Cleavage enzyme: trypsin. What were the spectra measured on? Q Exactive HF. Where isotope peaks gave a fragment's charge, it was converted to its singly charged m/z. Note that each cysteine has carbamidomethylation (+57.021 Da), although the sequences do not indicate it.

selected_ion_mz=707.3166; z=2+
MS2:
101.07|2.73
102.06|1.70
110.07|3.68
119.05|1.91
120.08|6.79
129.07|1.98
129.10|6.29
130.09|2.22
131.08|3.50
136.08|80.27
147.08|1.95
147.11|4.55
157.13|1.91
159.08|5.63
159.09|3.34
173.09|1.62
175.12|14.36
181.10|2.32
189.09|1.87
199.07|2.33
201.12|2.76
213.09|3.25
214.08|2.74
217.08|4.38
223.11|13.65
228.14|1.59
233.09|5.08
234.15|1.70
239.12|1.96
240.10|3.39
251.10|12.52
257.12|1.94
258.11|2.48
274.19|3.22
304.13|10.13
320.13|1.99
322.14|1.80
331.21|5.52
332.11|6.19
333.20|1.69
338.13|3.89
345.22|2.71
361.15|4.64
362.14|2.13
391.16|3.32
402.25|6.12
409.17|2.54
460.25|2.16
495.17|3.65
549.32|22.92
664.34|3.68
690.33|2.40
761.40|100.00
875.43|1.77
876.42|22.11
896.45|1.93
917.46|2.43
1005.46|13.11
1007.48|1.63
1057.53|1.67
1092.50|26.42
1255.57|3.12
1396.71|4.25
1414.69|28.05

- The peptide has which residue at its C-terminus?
  Arginine (R).

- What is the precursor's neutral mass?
  1412.619 Da, the result of (m/z minus 1.00728) times 2.

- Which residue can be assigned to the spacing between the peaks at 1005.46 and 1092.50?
  With a residue mass of 87.03, serine (S) matches the gap of 87.04.

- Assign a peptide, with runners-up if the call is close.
  ASYSEDPDFAGVR (0.99)

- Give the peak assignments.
    175.12 y1+
  274.19 y2+
  331.21 y3+
  402.25 y4+
  549.32 y5+
  664.34 y6+
  761.40 y7+
  876.42 y8+
  1005.46 y9+
  1092.50 y10+
  1255.57 y11+
  159.08 b2+
  322.14 b3+
  409.17 b4+
  304.13 b3-H2O+
  391.16 b4-H2O+
  131.08 a2+
  101.07 int(AG-CO)
  129.07 int(AG)
  189.09 int(SE-CO)
  199.07 int(SE-H2O)
  213.09 int(DP)
  217.08 int(SE)
  223.11 int(SY-CO)
  228.14 int(AGV)
  233.09 int(SY-H2O)
  251.10 int(SY)
  320.13 int(SYS-H2O)
  332.11 int(SED)
  338.13 int(SYS)
  495.17 int(YSED)
  102.06 imm E
  120.08 imm F
  136.08 imm Y

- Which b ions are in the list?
  b2, b3 and b4.

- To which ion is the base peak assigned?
  The ion y7+ accounts for m/z 761.40: the last 7 residues (PDFAGVR), charge 1+.

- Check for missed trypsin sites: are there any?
  Zero.

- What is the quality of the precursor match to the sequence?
  The calculated m/z comes out at 707.3177, for an error of -1.5 ppm.